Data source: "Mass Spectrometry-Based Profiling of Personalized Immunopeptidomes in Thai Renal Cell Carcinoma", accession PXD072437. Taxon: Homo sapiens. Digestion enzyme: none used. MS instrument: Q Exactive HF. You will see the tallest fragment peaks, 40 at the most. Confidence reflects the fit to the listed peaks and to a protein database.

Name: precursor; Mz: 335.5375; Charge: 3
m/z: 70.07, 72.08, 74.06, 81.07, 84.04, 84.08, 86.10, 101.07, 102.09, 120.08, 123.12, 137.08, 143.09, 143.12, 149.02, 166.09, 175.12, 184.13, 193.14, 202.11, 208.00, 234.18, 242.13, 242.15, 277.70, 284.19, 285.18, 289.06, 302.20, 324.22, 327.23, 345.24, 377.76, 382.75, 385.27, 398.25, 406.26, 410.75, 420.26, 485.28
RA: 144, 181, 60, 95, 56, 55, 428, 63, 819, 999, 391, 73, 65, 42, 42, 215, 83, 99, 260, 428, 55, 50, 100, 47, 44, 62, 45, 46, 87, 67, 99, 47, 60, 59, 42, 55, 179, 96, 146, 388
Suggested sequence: GRRVLVTGF
Assignment confidence: 0.60
Other candidates: anything else (confidence 0.40)
Observed mass: 1003.591 Da
Assigned peaks:
- 120.08: immonium F
- 86.10: immonium L/I
- 166.09: y1
- 72.08: immonium V
- 420.26: b8(2+)
- 74.06: immonium T
- 382.75: b7-18(2+)